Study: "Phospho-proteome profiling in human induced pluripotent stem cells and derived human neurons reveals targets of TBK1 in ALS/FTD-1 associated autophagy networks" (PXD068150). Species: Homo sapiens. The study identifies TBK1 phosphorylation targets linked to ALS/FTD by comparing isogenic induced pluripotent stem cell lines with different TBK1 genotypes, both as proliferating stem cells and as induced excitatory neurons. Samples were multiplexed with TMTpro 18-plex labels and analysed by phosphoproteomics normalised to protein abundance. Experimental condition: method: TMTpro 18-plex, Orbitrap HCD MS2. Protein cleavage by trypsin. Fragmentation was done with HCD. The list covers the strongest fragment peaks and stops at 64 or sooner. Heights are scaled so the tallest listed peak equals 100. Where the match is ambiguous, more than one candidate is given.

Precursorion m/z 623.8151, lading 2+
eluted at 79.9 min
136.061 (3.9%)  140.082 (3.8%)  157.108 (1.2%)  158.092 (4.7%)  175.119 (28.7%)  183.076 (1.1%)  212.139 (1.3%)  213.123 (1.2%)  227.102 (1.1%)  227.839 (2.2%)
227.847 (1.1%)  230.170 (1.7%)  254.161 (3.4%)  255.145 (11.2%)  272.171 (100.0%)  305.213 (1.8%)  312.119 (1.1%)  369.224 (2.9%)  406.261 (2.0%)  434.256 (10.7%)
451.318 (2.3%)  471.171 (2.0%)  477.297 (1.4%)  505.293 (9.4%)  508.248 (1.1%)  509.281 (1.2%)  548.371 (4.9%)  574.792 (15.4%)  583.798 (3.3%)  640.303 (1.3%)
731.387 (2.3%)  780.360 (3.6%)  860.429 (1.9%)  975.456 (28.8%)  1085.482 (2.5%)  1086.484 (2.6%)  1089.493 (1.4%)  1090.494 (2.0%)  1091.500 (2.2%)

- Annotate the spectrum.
  157.11  y1-H2O
158.09  y1-NH3
175.12  y1
227.10  int. PE
254.16  y2-H2O
255.15  y2-NH3
272.17  y2
305.21  whole tag
406.26  a1
434.26  b1
471.17  int. PEED
477.30  a2
505.29  b2
731.39  b4
860.43  b5
975.46  b6

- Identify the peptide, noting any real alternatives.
  [+304.2071]-EAPEEDPR (0.99)

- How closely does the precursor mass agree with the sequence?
  The computed m/z is 623.8154; the error is therefore -0.4 ppm.